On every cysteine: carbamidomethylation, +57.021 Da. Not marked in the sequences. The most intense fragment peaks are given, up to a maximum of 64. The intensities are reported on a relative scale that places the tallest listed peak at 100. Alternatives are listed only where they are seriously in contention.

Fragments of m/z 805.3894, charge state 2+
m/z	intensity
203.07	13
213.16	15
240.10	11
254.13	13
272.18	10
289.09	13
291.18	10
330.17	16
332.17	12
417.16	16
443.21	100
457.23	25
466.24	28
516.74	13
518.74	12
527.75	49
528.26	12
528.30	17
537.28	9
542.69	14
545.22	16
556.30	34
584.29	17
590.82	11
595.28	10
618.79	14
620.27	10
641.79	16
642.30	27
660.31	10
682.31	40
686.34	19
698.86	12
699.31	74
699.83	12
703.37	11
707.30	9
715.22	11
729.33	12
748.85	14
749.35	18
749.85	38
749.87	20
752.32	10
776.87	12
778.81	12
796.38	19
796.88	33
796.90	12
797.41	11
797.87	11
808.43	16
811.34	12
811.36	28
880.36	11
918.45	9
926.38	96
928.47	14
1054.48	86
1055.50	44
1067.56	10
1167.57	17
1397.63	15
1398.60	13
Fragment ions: 443.21 = b4; 926.38 = y7; 1054.48 = y8; 699.31 = y11^2; 527.75 = y8^2; 682.31 = y5; 556.30 = b5; 796.88 = parent-NH3^2; 811.36 = y6; 466.24 = y3; 796.38 = parent-H2O^2; 749.35 = y12^2 13C; 1167.57 = y9; 584.29 = y9^2; 641.79 = y10^2; 1397.63 = y11; 213.16 = b2; 928.47 = b8; 748.85 = y12^2; 518.74 = y8-H2O^2; 595.28 = y4
Interpretation: IVDDLKDESEQYR 99%
Chemical formula: C68H108N18O27
Precursor mass error: +0.7 ppm
Backbone bonds with an ion: 10 of 12
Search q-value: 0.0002
Residues the ladder does not order: Q11-R13

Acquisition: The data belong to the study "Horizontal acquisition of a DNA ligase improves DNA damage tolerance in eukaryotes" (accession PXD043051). Material from Adineta vaga was analysed. The sample: material: whole animal soluble protein extract. Proteolysis: trypsin. Acquisition instrument: timsTOF Pro.